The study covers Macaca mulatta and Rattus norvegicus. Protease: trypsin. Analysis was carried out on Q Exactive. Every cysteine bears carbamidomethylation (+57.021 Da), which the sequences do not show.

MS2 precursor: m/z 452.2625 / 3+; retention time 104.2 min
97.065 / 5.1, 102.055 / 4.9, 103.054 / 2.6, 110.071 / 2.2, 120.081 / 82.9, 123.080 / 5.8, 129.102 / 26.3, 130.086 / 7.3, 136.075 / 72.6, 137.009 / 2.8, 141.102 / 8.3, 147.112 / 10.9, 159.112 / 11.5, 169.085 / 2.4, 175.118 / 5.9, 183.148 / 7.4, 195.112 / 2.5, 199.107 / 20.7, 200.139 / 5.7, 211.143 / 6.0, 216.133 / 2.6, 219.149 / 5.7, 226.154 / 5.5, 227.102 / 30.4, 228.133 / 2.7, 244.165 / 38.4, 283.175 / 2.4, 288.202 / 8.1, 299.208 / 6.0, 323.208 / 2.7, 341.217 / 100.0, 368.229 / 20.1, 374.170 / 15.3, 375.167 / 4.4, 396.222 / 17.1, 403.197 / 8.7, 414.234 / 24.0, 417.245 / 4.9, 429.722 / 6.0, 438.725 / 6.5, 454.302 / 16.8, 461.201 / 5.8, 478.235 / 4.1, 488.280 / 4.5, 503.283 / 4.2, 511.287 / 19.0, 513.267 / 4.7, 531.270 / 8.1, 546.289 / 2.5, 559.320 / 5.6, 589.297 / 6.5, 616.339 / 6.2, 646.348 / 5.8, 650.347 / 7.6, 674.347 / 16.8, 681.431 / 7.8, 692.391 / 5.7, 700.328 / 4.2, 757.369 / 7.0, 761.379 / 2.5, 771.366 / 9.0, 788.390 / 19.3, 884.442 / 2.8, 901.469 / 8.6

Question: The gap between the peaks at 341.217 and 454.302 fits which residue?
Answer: The two peaks differ by 113.085; this matches leucine or isoleucine (L/I), residue mass 113.084.

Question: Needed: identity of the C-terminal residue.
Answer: K = lysine.

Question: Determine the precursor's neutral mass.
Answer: 1353.766 Da, i.e. (m/z − 1.00728) × 3.

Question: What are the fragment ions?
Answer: y1 +K (147.11), y2 +P (244.17), y3 +P (341.22), y4 +L (454.30), y6 +NI (681.43), b3 +KGL (299.21), b4 +D (414.23), b5 +P (511.29), b6 +Y (674.35), b7 +N (788.39), b8 +I (901.47), y1-H2O (129.10), y1-NH3 (130.09), y2-H2O (226.15), y3-H2O (323.21), b3-H2O++ (141.10), b4-H2O (396.22), b4-NH3++ (199.11), b7-NH3 (771.37), b8-NH3 (884.44), int(LP-CO) (183.15), int(PP) (195.11), int(NI-CO) (200.14), int(LP) (211.14), int(NI) (228.13), int(PYN) (375.17), imm(Y) (136.08)

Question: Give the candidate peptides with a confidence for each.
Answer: KGLDPYNILPPK - firm

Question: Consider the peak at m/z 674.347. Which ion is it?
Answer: m/z 674.347: b6, the first 6 residues (KGLDPY), charge 1+.

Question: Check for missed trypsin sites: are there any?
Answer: The peptide has 1, after K1.